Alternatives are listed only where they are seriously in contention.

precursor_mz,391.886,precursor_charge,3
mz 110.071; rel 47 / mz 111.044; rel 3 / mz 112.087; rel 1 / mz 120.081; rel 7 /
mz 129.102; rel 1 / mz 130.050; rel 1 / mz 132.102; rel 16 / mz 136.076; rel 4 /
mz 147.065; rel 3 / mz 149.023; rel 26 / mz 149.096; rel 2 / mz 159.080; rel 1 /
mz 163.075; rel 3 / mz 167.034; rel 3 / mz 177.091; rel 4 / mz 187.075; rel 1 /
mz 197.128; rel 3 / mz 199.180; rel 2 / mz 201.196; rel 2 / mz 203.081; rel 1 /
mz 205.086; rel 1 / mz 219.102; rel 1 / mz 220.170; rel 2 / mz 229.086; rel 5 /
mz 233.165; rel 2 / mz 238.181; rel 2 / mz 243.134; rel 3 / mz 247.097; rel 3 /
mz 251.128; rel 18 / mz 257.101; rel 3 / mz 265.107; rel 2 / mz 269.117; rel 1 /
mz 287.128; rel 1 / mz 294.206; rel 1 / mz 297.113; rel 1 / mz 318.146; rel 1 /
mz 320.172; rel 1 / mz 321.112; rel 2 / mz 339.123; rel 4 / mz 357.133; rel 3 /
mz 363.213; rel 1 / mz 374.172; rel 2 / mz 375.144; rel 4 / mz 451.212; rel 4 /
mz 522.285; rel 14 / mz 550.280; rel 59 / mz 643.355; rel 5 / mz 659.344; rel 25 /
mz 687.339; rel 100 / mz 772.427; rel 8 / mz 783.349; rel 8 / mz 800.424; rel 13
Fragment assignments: Imm-H (110.071) | Imm-R-NH3 (112.087) | y1 (132.102) | Imm-Y (136.076) | y2-H2O (243.134) | b2 (320.172) | b3 (451.212) | a4 (522.285) | b4 (550.280) | a5 (659.344) | b5 (687.339) | a6 (772.427) | b6 (800.424)
ID: RYMVHLLEL, probability 0.99
PTMs: none | Formula: C54H88N14O13S | Calculated mass: 1172.6376 Da | Cleavages seen: 6 of 8 | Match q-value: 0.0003 | Taxon: Homo sapiens | Measured neutral mass: 1172.636 Da | Order taken from the database: R1-Y2, L7-E8

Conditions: Organism: Homo sapiens. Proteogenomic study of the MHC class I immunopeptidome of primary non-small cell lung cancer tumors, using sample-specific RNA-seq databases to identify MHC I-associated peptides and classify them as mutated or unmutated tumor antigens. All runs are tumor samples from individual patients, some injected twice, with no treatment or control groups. Sample details: material: lung tumor tissue; clinical group: non-small cell lung carcinoma; extract: MHC class I immunoprecipitation (W6/32), eluted peptides. Data were acquired on peptides that had not been treated with a protease. MS instrument: orbitrap.